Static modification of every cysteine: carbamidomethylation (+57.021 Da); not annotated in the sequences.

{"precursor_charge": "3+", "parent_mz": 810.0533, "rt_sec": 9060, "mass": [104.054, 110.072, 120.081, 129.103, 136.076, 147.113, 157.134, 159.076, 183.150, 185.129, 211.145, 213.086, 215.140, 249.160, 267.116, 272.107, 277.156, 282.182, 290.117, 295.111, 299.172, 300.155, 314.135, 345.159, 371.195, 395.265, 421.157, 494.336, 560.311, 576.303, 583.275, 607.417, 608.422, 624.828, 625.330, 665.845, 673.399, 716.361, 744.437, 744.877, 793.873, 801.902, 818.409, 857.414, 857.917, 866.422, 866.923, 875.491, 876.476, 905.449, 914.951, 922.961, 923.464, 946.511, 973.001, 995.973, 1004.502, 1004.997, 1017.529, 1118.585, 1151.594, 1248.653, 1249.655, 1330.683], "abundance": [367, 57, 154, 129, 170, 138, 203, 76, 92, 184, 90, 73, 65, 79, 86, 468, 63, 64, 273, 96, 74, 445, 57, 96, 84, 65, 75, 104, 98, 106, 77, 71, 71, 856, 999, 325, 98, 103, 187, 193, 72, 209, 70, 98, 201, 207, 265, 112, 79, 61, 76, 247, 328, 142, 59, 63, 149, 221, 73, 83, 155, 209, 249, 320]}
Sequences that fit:
  ASMMYLENGTPDTAAMALERAGK (prob. 99%)
Elemental formula: C101H166N28O35S3
Monoisotopic mass: 2427.1233 Da
Mass error: +6.1 ppm
Share of listed intensity explained: 58%
Bonds covered: 16 of 22
Protein: Gamma-soluble NSF attachment protein (NAPG, Q99747)
Residues: 101-123
Protein's organism: Homo sapiens
Order taken from the database: A1-S2, P11-D12, T13-A14, E19-G22
What each peak is: 272.107 (b3-H2O), 104.054 (Imm-M), 923.464 (y18++ 13C), 665.845 (y13++), 1330.683 (y13), 290.117 (b3), 866.923 (y17++ 13C), 922.961 (y18++), 1004.997 (y19++ 13C), 801.902 (y16++), 866.422 (y17++), 157.134 (internal-AL-CO), 857.917 (y17-NH3++), 744.877 (y15++), 744.437 (y7), 185.129 (internal-AL), 136.076 (Imm-Y), 1004.502 (y19++), 946.511 (y9), 147.113 (y1), 129.103 (y1-H2O), 875.491 (y8), 716.361 (y14++), 560.311 (y5), 673.399 (y6), 857.414 (y17-H2O++), 345.159 (internal-AAMA), 295.111 (internal-MY), 267.116 (internal-MY-CO), 1118.585 (y11), 249.160 (internal-YL-CO), 159.076 (b2), 421.157 (b4), 213.086 (internal-PD), 995.973 (y19-NH3++), 277.156 (internal-YL), 314.135 (internal-TPD)

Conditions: Sample source (organism): Homo sapiens. Conditions of this sample: method: Q Exactive, LC-MS/MS. Peptides were generated by digestion with trypsin. Fragmented by HCD.